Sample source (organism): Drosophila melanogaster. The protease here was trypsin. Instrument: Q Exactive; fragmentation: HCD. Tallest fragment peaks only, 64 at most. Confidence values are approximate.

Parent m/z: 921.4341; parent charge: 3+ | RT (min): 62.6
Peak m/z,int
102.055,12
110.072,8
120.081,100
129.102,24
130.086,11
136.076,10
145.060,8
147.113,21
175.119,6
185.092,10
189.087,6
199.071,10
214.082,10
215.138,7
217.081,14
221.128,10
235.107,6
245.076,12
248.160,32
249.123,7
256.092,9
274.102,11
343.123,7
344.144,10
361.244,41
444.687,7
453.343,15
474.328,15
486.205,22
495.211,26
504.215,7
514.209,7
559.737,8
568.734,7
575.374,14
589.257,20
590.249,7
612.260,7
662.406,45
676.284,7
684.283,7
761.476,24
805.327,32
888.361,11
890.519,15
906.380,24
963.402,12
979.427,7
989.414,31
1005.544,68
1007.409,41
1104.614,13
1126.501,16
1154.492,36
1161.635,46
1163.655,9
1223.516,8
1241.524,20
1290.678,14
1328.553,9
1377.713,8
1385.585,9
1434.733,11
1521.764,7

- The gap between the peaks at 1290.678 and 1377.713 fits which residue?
  The residue mass of serine (S) is 87.032, which matches the gap of 87.035.

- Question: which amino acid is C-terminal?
  Lysine, symbol K.

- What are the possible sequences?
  {"TSREDSETTFSSGSEGVDEVSTILTK": 0.99}

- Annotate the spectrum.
  m/z 102.055: E immonium
m/z 120.081: F immonium
m/z 129.102: y1-H2O+
m/z 130.086: y1-NH3+
m/z 145.060: internal SG
m/z 147.113: y1+
m/z 189.087: b2+
m/z 199.071: internal SE-H2O
m/z 215.138: internal TI
m/z 217.081: internal SE
m/z 221.128: internal TF-CO
m/z 235.107: internal FS
m/z 245.076: internal ED
m/z 248.160: y2+
m/z 249.123: internal TF
m/z 256.092: internal GSE-H2O
m/z 274.102: internal GSE
m/z 344.144: internal VDE
m/z 361.244: y3+
m/z 444.687: b8-H2O++
m/z 474.328: y4+
m/z 495.211: b9-H2O++
m/z 504.215: b9++
m/z 575.374: y5+
m/z 589.257: b5+
m/z 612.260: b11-H2O++
m/z 662.406: y6+
m/z 676.284: b6+
m/z 684.283: b13-H2O++
m/z 761.476: y7+
m/z 805.327: b7+
m/z 888.361: b8-H2O+
m/z 890.519: y8+
m/z 906.380: b8+
m/z 989.414: b9-H2O+
m/z 1005.544: y9+
m/z 1104.614: y10+
m/z 1126.501: a10+
m/z 1154.492: b10+
m/z 1161.635: y11+
m/z 1223.516: b11-H2O+
m/z 1241.524: b11+
m/z 1290.678: y12+
m/z 1328.553: b12+
m/z 1377.713: y13+
m/z 1385.585: b13+
m/z 1434.733: y14+
m/z 1521.764: y15+

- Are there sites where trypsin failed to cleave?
  1, after R3.